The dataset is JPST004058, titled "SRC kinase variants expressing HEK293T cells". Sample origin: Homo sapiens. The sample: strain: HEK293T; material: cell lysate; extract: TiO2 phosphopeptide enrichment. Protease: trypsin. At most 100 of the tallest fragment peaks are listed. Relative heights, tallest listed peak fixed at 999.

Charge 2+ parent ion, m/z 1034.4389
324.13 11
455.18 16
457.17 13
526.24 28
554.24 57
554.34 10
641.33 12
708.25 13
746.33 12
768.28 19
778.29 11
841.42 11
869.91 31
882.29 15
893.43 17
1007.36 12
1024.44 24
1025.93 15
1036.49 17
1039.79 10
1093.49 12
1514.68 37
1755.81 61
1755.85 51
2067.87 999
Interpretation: DHAMVPLEEAAQEY[+79.9663]QEK (confidence 90%)
Monoisotopic mass: 2066.8656 Da; Precursor mass error: -1.2 ppm; Bonds covered: 4 of 16; Protein's organism: Homo sapiens; Measured neutral mass: 2066.863 Da
Peak labels:
* 324.13 = b3
* 455.18 = b4
* 554.24 = b5
* 893.43 = b8
* 1025.93 = prec-NH3^2